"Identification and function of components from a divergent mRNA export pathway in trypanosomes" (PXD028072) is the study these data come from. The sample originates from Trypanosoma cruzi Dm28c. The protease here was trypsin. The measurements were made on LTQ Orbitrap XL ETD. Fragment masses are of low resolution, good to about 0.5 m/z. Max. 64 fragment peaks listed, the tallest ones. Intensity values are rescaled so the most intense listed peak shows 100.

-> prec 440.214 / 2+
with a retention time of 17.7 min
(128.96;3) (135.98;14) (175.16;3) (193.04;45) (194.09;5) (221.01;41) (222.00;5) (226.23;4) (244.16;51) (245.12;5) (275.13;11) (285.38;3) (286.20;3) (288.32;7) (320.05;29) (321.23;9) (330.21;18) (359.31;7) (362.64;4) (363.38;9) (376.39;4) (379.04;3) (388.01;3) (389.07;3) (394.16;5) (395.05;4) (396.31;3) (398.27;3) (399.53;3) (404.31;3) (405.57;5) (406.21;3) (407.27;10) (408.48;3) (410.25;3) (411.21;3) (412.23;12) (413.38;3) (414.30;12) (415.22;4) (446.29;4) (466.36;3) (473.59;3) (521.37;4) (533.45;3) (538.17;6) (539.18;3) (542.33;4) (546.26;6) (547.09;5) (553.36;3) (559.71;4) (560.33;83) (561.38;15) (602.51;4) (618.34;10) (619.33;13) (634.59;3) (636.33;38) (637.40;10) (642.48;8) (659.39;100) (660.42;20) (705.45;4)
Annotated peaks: 244.16 -> y2+; 359.31 -> y3+; 446.29 -> y4+; 560.33 -> y5+; 659.39 -> y6+; 330.21 -> y6++; 221.01 -> b2+; 320.05 -> b3+; 521.37 -> b5+; 636.33 -> b6+; 226.23 -> y2-H2O+; 542.33 -> y5-H2O+; 618.34 -> b6-H2O+; 619.33 -> b6-NH3+; 193.04 -> a2+; 135.98 -> Imm-Y; 561.38 -> y5+ M+1; 637.40 -> b6+ M+1; 660.42 -> y6+ M+1
Candidates, best first:
1) GYVNSDPK, probability 99%
Molecular formula: C38H58N10O14 | Share of listed intensity explained: 71% | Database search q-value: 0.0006 | Measured neutral mass: 878.413 Da